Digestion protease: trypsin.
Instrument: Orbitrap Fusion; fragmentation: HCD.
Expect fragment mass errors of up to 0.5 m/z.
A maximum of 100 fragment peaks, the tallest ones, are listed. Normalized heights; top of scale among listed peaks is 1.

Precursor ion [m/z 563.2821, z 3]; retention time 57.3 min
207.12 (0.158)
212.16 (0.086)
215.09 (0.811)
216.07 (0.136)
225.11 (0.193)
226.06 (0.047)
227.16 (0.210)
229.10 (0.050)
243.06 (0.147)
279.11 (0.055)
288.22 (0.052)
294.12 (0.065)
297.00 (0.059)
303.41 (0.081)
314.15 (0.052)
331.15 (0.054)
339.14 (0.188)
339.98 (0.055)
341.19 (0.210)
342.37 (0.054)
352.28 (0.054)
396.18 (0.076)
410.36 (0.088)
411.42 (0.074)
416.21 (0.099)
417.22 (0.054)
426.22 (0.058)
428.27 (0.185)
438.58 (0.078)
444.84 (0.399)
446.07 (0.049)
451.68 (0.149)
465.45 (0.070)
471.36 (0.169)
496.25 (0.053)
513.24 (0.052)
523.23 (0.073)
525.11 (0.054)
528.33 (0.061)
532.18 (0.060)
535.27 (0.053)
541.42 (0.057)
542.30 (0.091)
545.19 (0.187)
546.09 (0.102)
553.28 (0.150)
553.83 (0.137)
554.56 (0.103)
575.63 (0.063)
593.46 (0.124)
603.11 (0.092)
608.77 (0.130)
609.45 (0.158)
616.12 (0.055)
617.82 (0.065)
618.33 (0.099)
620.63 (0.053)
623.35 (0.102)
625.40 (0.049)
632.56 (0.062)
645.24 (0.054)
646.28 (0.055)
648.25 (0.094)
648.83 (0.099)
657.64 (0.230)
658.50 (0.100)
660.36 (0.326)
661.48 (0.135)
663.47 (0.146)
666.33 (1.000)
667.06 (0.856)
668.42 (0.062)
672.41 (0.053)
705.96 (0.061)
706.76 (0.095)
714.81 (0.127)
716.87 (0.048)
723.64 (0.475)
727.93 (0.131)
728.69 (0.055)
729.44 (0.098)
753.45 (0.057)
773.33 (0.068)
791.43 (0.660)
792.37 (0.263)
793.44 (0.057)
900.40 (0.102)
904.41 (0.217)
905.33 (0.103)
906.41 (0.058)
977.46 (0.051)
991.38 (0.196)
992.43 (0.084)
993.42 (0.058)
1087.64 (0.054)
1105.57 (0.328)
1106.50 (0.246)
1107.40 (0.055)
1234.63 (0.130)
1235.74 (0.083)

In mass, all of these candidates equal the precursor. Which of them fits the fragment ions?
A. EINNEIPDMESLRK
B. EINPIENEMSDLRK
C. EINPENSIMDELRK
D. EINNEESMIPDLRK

It's C: EINPENSIMDELRK. Matched b and y ions stand at 9 for A, 10 for B, 17 for C and 9 for D.

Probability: 99%
Matched peaks: 416.21 is y3, 545.19 is y4, 660.36 is y5, 791.43 is y6, 904.41 is y7, 991.38 is y8, 496.25 is y8^2, 1105.57 is y9, 553.28 is y9^2, 1234.63 is y10, 617.82 is y10^2, 666.33 is y11^2, 444.84 is y11^3, 723.64 is y12^2, 243.06 is b2, 773.33 is y6-H2O, 225.11 is b2-H2O, 339.14 is b3-H2O, 215.09 is a2, 661.48 is y5 isotope, 792.37 is y6 isotope, 905.33 is y7 isotope, 992.43 is y8 isotope, 1106.50 is y9 isotope, 1235.74 is y10 isotope